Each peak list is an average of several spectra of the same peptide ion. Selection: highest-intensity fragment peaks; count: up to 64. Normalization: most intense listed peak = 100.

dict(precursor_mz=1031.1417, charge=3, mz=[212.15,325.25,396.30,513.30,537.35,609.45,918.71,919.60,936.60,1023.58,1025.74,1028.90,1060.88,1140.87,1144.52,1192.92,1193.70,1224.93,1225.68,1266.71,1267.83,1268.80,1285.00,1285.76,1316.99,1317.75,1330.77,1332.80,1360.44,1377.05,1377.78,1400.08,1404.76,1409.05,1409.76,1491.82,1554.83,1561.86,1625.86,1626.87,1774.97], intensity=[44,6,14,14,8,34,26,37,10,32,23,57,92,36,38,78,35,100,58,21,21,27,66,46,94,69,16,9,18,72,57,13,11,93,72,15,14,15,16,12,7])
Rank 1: M[Oxidation]GAPSPSPAC[Carbamidomethyl]PALNVASHM[Oxidation]C[Carbamidomethyl]SEVVSFSLR [near certain, 99%]
Modifications: oxidation on M1, carbamidomethylation on C10, oxidation on M19 and carbamidomethylation on C20
Elemental formula: C129H207N37O43S4
Explained intensity: 47%
Order not fixed by the main ion series: M1-A3, P6-S7, P8-A9, P11-V15, S17-H18, M19-C20, E22-V23, S25-R29
Peaks accounted for:
ion	m/z
y5	609.45
y8-H2O	918.71
y8-NH3 or y16++	919.60
y8	936.60
y9	1023.58
y19++	1060.88
y20++	1140.87
b23++	1192.92
y22++	1224.93
y24++	1316.99
y11	1330.77
y25++	1360.44
y26-H2O++ or y26-NH3++	1400.08
y26++	1409.05
y13	1554.83
y14	1625.86
y14 isotope	1626.87

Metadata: Sampled organism(s): Zea mays. Fragmentation by HCD. The fragment scans are low resolution (about ±0.5 m/z).